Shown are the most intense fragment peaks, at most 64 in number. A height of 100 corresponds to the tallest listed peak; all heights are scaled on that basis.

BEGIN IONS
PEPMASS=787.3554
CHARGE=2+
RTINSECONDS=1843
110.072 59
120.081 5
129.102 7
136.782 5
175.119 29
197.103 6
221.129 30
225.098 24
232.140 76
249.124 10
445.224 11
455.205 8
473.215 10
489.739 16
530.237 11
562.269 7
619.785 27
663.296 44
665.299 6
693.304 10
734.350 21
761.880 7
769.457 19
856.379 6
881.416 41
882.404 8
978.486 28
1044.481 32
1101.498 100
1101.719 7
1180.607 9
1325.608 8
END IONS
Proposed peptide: TFSHGYFATSGADGR
P(correct): 0.99
Modified residues: none | Formula: C69H96N20O23 | Precursor mass error: +0.3 ppm | Backbone bonds with an ion: 10 of 14 | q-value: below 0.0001 | Species: Myxococcus xanthus | Measured neutral mass: 1572.696 Da | Order not shown by the fragments: T1-F2, S10-D13
Peak assignments: {"y11": 1101.498, "y2": 232.140, "immonium H": 110.072, "y7": 663.296, "y9": 881.416, "y10": 1044.481, "a2": 221.129, "y1": 175.119, "y12 2+": 619.785, "internal SH": 225.098, "y8": 734.350, "b5": 530.237, "a4": 445.224, "b2": 249.124, "b4": 473.215, "b6": 693.304, "y13": 1325.608, "b4-H2O": 455.205, "y6": 562.269, "internal SH-CO": 197.103, "immonium F": 120.081}

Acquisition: The sample material stems from Myxococcus xanthus DK 1622. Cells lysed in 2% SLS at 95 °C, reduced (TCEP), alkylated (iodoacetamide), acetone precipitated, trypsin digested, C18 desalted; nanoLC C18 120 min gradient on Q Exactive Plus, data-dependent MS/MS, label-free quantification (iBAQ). Experimental condition: strain: DK1622 derivative. The digest was prepared with trypsin.